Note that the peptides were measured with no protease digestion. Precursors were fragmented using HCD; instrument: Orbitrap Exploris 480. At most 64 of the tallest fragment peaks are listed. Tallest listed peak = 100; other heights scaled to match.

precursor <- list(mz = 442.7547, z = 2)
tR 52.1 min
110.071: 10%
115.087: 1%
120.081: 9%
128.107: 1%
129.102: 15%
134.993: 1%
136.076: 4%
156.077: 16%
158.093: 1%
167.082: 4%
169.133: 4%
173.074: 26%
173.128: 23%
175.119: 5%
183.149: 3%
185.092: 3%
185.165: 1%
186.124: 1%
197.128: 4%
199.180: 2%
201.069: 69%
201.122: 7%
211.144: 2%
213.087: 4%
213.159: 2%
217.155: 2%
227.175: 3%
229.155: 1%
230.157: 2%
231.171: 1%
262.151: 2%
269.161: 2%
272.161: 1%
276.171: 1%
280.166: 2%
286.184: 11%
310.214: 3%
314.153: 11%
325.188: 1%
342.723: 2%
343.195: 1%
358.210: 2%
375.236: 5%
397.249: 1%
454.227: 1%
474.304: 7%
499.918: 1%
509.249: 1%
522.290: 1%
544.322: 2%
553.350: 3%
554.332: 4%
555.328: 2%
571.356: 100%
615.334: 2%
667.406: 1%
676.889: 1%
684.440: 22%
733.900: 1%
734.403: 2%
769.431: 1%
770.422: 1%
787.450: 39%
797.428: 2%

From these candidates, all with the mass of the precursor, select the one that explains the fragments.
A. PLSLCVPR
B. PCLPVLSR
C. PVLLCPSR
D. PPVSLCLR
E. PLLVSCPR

Option: B; peptide: PCLPVLSR.

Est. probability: 99%
Fragment assignments:
y5 571.356
b2 201.069
y7 787.450
a2 173.074
int(LS-CO) 173.128
y6 684.440
b3 314.153
y5++ 286.184
int(LS) 201.122
y4 474.304
y1 175.119
y3 375.236
int(PV) 197.128
int(PV-CO) 169.133
y5-NH3 554.332
int(LP-CO) 183.149
int(LPV) 310.214
y5-H2O 553.350
y3-NH3 358.210
y2 262.151
int(VL) 213.159
int(LP) 211.144
y6++ 342.723
int(VL-CO) 185.165
y1-NH3 158.093
y7-NH3 770.422